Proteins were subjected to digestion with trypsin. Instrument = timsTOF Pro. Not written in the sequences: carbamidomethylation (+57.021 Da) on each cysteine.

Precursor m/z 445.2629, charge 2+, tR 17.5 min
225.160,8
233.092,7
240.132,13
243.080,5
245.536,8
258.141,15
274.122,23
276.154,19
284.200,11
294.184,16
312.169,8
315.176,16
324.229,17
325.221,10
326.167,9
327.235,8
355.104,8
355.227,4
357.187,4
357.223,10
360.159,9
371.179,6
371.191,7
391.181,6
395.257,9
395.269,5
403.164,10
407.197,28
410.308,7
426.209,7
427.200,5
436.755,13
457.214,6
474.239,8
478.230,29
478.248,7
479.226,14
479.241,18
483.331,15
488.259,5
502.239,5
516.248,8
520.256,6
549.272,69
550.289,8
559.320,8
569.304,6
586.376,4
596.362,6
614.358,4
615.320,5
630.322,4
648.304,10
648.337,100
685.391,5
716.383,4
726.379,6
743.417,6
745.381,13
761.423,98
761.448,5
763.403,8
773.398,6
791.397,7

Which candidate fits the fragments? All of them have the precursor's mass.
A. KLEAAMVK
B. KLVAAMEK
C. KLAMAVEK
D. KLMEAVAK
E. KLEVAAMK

B, that is, KLVAAMEK. The b and y ions that match come to 3 for A, 9 for B, 5 for C, 3 for D and 3 for E.

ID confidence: 0.99
Fragment assignments: 225.160 -> b2-NH3+ | 258.141 -> y2-H2O+ | 274.122 -> internal AAM | 276.154 -> y2+ | 324.229 -> b3-NH3+ | 395.269 -> b4-NH3+ | 403.164 -> internal AAME | 407.197 -> y3+ | 436.755 -> p-NH3++ | 478.230 -> y4+ | 483.331 -> b5+ | 549.272 -> y5+ | 586.376 -> a6+ | 596.362 -> b6-H2O+ | 614.358 -> b6+ | 630.322 -> y6-H2O+ | 648.337 -> y6+ | 726.379 -> b7-NH3+ | 743.417 -> b7+ | 761.423 -> y7+